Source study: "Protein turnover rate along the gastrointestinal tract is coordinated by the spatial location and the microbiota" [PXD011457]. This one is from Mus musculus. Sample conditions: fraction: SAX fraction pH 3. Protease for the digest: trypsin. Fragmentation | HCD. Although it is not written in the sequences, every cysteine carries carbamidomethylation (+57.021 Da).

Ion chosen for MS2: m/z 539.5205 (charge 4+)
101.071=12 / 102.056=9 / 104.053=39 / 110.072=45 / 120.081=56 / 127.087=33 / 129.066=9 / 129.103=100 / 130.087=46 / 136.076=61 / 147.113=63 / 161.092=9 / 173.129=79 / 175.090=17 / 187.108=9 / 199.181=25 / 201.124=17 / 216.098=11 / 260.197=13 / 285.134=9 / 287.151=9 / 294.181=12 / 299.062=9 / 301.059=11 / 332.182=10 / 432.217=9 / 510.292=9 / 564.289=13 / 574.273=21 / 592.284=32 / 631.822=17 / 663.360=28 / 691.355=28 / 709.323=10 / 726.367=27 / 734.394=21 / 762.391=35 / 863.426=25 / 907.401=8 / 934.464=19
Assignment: FRNSSVAMGASLAHSEYSLK
Confidence: 0.99
Mods: none | Elemental formula: C93H147N27O30S | Calculated mass: 2154.0528 Da | Precursor mass error: +0.0 ppm | Cleavages seen: 10 of 19 | Order taken from the database: F1-S5, G9-L12, S15-E16, Y17-S18
Annotated peaks:
int GA-CO	101.071
Imm-E	102.056
Imm-M	104.053
Imm-H	110.072
Imm-F	120.081
int GA	129.066
y1-H2O	129.103
y1-NH3	130.087
Imm-Y	136.076
y1	147.113
int SL-CO	173.129
int SV	187.108
int SL	201.124
int GAS	216.098
y2	260.197
b2-NH3	287.151
y7++	432.217
y4	510.292
a5	564.289
b5-H2O	574.273
b5	592.284
y12++	631.822
a6	663.360
b6	691.355
y6	726.367
a7	734.394
b7	762.391
y7	863.426
y8	934.464